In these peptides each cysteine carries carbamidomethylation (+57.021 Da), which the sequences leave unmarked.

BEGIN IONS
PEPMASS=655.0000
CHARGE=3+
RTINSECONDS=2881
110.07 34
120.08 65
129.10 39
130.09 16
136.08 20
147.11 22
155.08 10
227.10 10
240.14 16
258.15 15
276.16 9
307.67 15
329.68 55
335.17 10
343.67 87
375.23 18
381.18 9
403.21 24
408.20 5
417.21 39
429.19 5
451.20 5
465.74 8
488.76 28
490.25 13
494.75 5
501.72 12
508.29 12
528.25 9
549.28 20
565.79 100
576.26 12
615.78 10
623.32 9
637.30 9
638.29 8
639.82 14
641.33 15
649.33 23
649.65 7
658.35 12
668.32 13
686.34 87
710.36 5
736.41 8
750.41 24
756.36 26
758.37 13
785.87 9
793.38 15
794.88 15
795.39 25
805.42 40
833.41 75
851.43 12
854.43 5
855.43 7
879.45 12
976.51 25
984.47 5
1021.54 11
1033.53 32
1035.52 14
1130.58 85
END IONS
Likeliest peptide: TRSFGHFPGPEFLDVEK
Match confidence: confident
Alternatives: none found
Formula: C91H131N23O26; Matched intensity: 73%; Bond coverage: 11 of 16; Source protein: Rho GTPase-activating protein 12 (ARHGAP12, Q8IWW6); Species: Homo sapiens; Precursor neutral mass: 1961.978 Da; Stretches of unproven order: T1-G5, F12-L13
Marked peaks: H immonium = 110.07, F immonium = 120.08, y1-H2O = 129.10, y1-NH3 = 130.09, y1 = 147.11, int(PG) = 155.08, int(PE) = 227.10, y2-H2O = 258.15, y2 = 276.16, b6^2+ = 343.67, y3 = 375.23, int(PGPE) = 381.18, b7-H2O^2+ = 408.20, b7^2+ = 417.21, int(SFGH) = 429.19, b8^2+ = 465.74, y8^2+ = 488.76, y4 = 490.25, int(PGPEF) = 528.25, b5 = 549.28, y10^2+ = 565.79, int(PGPEFL) = 641.33, precursor-NH3^3+ = 649.33, a6 = 658.35, b6 = 686.34, y6 = 750.41, b14^2+ = 794.88, b14^2+ isotope = 795.39, a7 = 805.42, b7 = 833.41, y7 = 879.45, y8 = 976.51, y9 = 1033.53, y10 = 1130.58

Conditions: The sample material stems from Homo sapiens. Proteolytic enzyme: trypsin. Precursors were fragmented using HCD.